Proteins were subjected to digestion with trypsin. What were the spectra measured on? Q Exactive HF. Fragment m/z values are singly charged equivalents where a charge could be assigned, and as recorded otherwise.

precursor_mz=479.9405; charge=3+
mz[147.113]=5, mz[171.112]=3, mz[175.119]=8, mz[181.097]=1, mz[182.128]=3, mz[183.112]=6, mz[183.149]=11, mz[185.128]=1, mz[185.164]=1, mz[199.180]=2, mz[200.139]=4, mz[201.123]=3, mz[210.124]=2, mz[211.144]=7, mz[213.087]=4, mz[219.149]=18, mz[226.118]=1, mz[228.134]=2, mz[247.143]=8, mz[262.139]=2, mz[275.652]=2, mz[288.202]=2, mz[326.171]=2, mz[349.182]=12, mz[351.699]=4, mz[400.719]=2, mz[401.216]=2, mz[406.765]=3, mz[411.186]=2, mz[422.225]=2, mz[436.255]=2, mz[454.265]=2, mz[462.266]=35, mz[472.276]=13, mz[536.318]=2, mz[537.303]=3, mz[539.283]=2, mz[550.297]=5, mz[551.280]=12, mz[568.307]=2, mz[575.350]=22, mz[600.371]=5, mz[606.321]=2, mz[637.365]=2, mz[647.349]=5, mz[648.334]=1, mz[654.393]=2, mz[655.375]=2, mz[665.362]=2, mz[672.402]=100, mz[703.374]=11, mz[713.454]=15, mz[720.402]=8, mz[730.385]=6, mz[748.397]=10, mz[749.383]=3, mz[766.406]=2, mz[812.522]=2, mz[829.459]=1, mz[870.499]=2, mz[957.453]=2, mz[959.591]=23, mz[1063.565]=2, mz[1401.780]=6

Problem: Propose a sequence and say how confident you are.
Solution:
1. QVKPDPTPLLSSR (0.99)

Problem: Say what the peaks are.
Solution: y1 = 175.119; int LS-H2O = 183.112; int PL-CO = 183.149; a2 = 200.139; int LS = 201.123; b2-H2O = 210.124; int PL = 211.144; int PD = 213.087; b2 = 228.134; b5-H2O++ = 275.652; y3 = 349.182; int PDPT = 411.186; b4-NH3 = 436.255; y4 = 462.266; b5-H2O = 550.297; b5-NH3 = 551.280; b5 = 568.307; y5 = 575.350; a6 = 637.365; b6-H2O = 647.349; b6-NH3 = 648.334; y6-H2O = 654.393; y12++ = 655.375; b6 = 665.362; y6 = 672.402; b7-H2O = 748.397; b7-NH3 = 749.383; b7 = 766.406; y8 = 870.499

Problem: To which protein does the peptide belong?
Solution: Activating signal cointegrator 1 complex subunit 2 (Ascc2, Q91WR3), residues 522 to 534.

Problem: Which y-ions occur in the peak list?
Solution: y1, y3, y4, y5, y6, y8 and y12.

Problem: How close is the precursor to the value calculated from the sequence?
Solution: m/z (calc) = 479.9402; error = +0.7 ppm.

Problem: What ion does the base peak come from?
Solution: You are looking at y6 at m/z 672.402, which corresponds to the last 6 residues (PLLSSR), charge 1+.